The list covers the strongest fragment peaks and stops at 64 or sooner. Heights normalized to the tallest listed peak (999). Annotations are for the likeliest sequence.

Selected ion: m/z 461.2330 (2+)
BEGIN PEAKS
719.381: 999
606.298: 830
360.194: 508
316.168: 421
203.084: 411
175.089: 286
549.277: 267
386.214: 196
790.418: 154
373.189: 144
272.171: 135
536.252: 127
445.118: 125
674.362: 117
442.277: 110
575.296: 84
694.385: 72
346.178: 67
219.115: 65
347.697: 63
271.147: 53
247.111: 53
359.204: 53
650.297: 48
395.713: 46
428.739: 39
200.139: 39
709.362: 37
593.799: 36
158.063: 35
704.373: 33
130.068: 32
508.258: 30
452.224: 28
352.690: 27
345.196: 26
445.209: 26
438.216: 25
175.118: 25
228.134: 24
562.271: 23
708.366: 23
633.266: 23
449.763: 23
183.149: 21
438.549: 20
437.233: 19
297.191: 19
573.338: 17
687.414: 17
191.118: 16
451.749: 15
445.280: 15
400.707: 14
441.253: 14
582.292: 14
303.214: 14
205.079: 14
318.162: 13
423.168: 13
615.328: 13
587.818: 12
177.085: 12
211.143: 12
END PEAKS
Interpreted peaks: [(175.118, "y1"), (272.171, "y2"), (386.214, "y3"), (549.277, "y4"), (606.298, "y5"), (719.381, "y6"), (360.194, "y6^2+"), (790.418, "y7"), (395.713, "y7^2+"), (203.084, "b2"), (316.168, "b3"), (373.189, "b4"), (536.252, "b5"), (650.297, "b6"), (633.266, "b6-NH3"), (175.089, "a2"), (345.196, "a4"), (508.258, "a5"), (452.224, "prec-H2O^2+")]
Top hit: MALGYNPR
Match confidence: near certain, 99%
Other contenders: n/a
PTMs: none
Formula: C40H64N12O11S
Cleavages seen: 7 of 7
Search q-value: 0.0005
Neutral mass: 920.451 Da

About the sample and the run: Recorded for this sample: organism: acid mine drainage microbial community; material: biofilm; time: time point 0; setting: laboratory bioreactor, 40 °C, aerobic. Proteolysis: trypsin. Precursors were fragmented using CID; instrument: LTQ Orbitrap Velos.